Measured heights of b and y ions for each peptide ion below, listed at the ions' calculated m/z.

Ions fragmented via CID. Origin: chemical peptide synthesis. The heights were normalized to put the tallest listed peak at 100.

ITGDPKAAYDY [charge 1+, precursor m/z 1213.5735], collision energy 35
531.209 6 y4+
612.335 1 b6+
683.372 3 b7+
754.409 6 b8+
827.393 100 y7+
917.473 12 b9+
999.442 2 y9+
1032.500 22 b10+

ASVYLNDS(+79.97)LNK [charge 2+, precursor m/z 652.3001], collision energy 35
258.145 13 b3+
261.156 11 y2+
374.240 6 y3+
385.658 2 y6++
421.208 22 b4+
442.200 2 y7++
523.731 18 y8++
534.292 34 b5+
541.238 16 y4+
573.266 81 y9++
616.782 15 y10++
763.362 12 b7+
770.308 100 y6+
883.392 82 y7+
930.360 2 b8+
1043.444 3 b9+
1046.455 96 y8+
1145.524 12 y9+
1157.487 10 b10+

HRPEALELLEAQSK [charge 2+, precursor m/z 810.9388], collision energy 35
234.145 5 y2+
294.167 32 b2+
362.203 8 y3+
417.217 11 b7++
433.241 46 y4+
459.251 1 y8++
473.759 39 b8++
520.263 20 b4+
530.301 34 b9++
562.283 31 y5+
591.300 8 b5+
594.822 76 b10++
630.341 64 b11++
664.359 5 y12++
675.367 22 y6+
694.370 66 b12++
704.384 21 b6+
737.886 79 b13++
742.409 26 y13++
788.451 35 y7+
833.426 51 b7+
917.494 11 y8+
946.510 45 b8+
1030.578 6 y9+
1059.595 65 b9+
1101.615 19 y10+
1188.637 100 b10+
1259.674 51 b11+
1327.710 90 y12+
1387.733 31 b12+
1474.765 4 b13+